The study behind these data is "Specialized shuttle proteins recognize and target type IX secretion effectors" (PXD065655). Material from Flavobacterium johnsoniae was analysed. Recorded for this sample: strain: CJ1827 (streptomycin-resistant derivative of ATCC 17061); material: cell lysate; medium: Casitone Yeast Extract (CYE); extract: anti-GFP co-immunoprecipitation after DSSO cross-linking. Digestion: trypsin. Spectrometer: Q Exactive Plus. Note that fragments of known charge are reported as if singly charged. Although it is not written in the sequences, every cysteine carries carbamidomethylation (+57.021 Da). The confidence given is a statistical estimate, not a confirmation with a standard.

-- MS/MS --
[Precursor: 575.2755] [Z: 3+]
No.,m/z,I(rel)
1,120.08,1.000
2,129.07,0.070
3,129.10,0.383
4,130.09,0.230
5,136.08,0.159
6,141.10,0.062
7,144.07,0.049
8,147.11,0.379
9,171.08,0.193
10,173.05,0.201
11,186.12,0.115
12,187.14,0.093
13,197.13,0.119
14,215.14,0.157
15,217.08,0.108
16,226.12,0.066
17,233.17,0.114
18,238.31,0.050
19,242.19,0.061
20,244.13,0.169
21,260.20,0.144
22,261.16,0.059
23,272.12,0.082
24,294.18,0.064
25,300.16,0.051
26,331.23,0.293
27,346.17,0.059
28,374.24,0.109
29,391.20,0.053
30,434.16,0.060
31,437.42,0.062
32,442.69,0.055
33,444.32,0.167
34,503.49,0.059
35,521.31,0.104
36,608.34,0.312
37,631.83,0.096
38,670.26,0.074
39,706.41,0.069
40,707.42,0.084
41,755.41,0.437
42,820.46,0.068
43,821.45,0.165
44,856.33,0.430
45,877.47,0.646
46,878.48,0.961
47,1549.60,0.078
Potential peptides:
* TDMNHAGEIFSFNLK - 99%
PTMs: none; Calculated mass: 1722.8036 Da; Share of listed intensity explained: 46%; Bonds covered: 10 of 14; Protein match: Peptidase S9, prolyl oligopeptidase active site domain protein (Fjoh_0636, A5FM97); Position in protein: 337-351; Organism: Flavobacterium johnsoniae; Measured neutral mass: 1722.805 Da
Fragment assignments:
y1+	147.11
y2+	260.20
y3+	374.24
y4+	521.31
y4++	261.16
y5+	608.34
y6+	755.41
y11++	631.83
b2+	217.08
b6+	670.26
b8+	856.33
y1-H2O+	129.10
y1-NH3+	130.09
y2-H2O+	242.19
AG internal	129.07
immonium F	120.08